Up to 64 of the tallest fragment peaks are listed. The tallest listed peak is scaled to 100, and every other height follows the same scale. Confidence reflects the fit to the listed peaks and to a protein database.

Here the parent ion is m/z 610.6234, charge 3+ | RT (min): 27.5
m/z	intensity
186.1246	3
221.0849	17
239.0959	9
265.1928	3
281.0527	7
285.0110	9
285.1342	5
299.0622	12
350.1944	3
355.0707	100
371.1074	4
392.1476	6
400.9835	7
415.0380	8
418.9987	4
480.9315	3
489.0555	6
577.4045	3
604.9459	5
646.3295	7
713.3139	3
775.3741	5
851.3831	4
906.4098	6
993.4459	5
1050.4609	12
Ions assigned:
* 646.3295 = y5
* 775.3741 = y6
* 906.4098 = y7
* 993.4459 = y8
* 1050.4609 = y9
* 713.3139 = y12++
* 851.3831 = y14++
* 604.9459 = precursor-NH3+++
Top hit: KFEDFLGSMENNRDK
Reliability: 0.99
Could also be: none found
Mods: none
Theoretical neutral mass: 1828.8414 Da

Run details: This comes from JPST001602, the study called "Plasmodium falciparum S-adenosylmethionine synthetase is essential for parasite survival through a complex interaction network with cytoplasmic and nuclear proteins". Sample conditions: organism: Plasmodium falciparum; strain: NF54; extract: streptavidin pull-down of biotinylated proteins; method: nanoLC-MS/MS Orbitrap Exploris 480 DDA positive mode. Protease: trypsin. Which fragmentation method? HCD.